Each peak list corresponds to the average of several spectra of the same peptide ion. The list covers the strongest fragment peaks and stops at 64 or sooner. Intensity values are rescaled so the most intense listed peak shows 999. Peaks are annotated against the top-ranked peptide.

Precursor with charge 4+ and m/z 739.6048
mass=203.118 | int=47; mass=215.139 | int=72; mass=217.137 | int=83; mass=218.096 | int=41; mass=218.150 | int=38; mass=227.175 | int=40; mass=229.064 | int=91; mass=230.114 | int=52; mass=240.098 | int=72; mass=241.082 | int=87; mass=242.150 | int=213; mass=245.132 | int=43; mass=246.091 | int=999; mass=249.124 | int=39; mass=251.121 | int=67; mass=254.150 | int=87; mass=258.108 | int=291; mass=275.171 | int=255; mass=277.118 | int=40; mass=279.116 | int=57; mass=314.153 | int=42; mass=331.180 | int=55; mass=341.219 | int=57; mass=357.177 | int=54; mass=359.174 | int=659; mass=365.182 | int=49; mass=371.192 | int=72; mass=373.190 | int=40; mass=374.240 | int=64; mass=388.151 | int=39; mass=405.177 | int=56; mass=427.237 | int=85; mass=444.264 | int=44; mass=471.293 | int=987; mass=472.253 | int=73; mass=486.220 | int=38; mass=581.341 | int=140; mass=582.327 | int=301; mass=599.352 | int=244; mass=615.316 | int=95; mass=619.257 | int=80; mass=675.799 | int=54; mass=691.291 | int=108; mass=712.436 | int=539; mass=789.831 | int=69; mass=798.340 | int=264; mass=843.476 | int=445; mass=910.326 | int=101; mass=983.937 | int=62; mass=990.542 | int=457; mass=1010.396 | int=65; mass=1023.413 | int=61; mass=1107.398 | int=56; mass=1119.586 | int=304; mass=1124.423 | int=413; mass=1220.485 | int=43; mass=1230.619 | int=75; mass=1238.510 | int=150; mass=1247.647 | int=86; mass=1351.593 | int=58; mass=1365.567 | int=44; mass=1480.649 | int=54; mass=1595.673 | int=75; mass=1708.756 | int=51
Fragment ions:
y2 +AK	218.150
y3 +G	275.171
y4 +V	374.240
y5 +P	471.293
y6 +Q	599.352
y7 +I	712.436
y8 +M	843.476
y9 +F	990.542
y10 +E	1119.586
y11 +Q	1247.647
b2 +MN	246.091
b3 +I	359.174
b13^2	691.291
b14 +V	1480.649
b15 +D	1595.673
b15^2	798.340
b16 +I	1708.756
y6-NH3	582.327
y11-NH3	1230.619
y11-H2O^2	615.316
b2-NH3	229.064
b15-NH3^2	789.831
a2	218.096
a3	331.180
internal MI-CO	217.137
internal II	227.175
internal QE-CO	230.114
internal QE-H2O	240.098
internal IQ	242.150
internal MI	245.132
internal EF-CO	249.124
internal FM-CO	251.121
internal PVG	254.150
internal QE	258.108
internal EF	277.118
internal FM	279.116
internal NII	341.219
internal DIQ	357.177
internal IQE	371.192
internal MIQ	373.190
internal QEF	405.177
internal DIQE	486.220
Best hit: MNIIN[Deamidated]GGEHADNNVDIQEFMIQPVGAK
Est. probability: 65%
Could also be: MNIINGGEHADN[Deamidated]NVDIQEFMIQPVGAK, 15%; MNIINGGEHADNN[Deamidated]VDIQEFMIQPVGAK, 15%
Source protein: Enolase (eno, P0A6P9)

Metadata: Sample source (organism): Escherichia coli. Precursor fragmentation: HCD.